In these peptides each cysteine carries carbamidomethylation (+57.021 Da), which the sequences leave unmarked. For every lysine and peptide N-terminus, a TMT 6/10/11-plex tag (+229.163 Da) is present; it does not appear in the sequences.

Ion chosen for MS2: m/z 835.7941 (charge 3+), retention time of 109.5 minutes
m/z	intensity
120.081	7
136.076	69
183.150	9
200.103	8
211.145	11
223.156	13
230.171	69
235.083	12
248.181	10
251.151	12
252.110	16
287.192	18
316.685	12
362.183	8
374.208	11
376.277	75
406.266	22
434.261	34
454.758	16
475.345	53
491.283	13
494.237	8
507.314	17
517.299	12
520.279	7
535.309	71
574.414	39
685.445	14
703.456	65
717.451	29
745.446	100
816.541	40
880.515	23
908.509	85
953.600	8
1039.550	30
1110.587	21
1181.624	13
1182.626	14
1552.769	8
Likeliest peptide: GFTPLYMAAQENHLEVVK
Chance of being right: 99%
Could also be: none found
PTMs: only the fixed ones; Calculated monoisotopic mass: 2504.3503 Da; Error: +4.1 ppm; Intensity explained: 93%; Residues whose order the peaks leave open: P4-L5, Q10-N12
Assignments: 376.28: y1, 475.35: y2, 574.41: y3, 703.46: y4, 816.54: y5, 953.60: y6, 287.19: b1, 434.26: b2, 535.31: b3, 745.45: b5, 908.51: b6, 1039.55: b7, 1110.59: b8, 1181.62: b9, 1552.77: b12, 685.45: y4-H2O, 517.30: b3-H2O, 406.27: a2, 507.31: a3, 717.45: a5, 880.52: a6, 183.15: int. PL-CO, 200.10: int. AQ, 211.15: int. PL, 223.16: int. HL-CO, 251.15: int. HL, 252.11: int. NH, 374.21: int. PLY, 494.24: int. ENHL, 120.08: F immonium, 136.08: Y immonium, 230.17: intact tag, 1182.63: b9 iso1

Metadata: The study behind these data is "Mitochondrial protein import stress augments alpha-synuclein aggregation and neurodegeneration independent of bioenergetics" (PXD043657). The sample is from Mus musculus. Sample conditions: material: spinal cord, Triton X-100 insoluble fraction; extract: 0.5% Triton X-100 insoluble fraction. The proteins were cleaved with trypsin. The instrument used was Orbitrap Fusion Lumos.